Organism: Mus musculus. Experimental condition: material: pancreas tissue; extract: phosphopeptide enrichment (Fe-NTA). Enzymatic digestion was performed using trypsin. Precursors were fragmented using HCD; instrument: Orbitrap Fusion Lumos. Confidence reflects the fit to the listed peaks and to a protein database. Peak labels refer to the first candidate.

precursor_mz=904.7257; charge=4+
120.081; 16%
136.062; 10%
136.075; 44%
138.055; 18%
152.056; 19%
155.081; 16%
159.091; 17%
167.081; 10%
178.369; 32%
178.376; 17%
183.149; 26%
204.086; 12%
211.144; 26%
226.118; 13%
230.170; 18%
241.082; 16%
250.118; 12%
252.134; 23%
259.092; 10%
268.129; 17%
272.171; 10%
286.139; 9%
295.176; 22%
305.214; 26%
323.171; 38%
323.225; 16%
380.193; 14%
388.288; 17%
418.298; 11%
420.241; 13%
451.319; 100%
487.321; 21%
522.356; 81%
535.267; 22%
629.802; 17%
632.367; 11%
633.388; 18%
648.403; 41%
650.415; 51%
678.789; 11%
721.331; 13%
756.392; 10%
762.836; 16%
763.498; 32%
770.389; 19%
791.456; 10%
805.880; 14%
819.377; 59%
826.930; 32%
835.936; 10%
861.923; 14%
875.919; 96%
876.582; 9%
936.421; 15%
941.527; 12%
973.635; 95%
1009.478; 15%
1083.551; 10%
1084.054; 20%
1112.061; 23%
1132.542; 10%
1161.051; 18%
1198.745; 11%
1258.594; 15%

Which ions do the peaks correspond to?
internal GP = 155.081; internal LP-CO = 183.149; internal LP = 211.144; internal QP = 226.118; internal GPP = 252.134; internal PST-H2O = 268.129; internal PST = 286.139; tag ion = 305.214; internal PPGA = 323.171; b1 = 420.241; y1 = 451.319; y6^2+ = 487.321; y2 = 522.356; b2 = 535.267; b9-H3PO4^2+ = 629.802; y3-NH3 = 633.388; y10^2+ = 648.403; y3 = 650.415; b9^2+ = 678.789; b4 = 721.331; b11^2+ = 762.836; y4 = 763.498; b12-H3PO4^2+ = 770.389; b12^2+ = 819.377; b13-H3PO4^2+ = 826.930; b13^2+ = 875.919; y5 = 876.582; b6 = 936.421; y6 = 973.635; b16-H2O^2+ = 1009.478; b18-H3PO4^2+ = 1083.551; b18-H3PO4^2+ isotope = 1084.054; b19-H3PO4^2+ = 1112.061; b18^2+ = 1132.542; b19^2+ = 1161.051; y9 = 1198.745; b9-H3PO4 = 1258.594

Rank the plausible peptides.
[+304.2071]-DDGESQPRS[+79.9663]PALLPSTVEGPPGAPLLQAK[+304.2071]
ID confidence: high
Lower-ranked matches: [+304.2071]-DDGES[+79.9663]QPRSPALLPSTVEGPPGAPLLQAK[+304.2071] [very low]

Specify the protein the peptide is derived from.
182 kDa tankyrase-1-binding protein (Tnks1bp1, P58871), residues 560 to 588.

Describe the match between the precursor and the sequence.
The calculated m/z is 904.7283, so the error is -2.9 ppm.

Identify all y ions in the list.
y1, y2, y3, y4, y5, y6, y9 and y10.

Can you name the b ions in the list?
b1, b2, b4, b6, b9, b11, b12, b13, b18 and b19.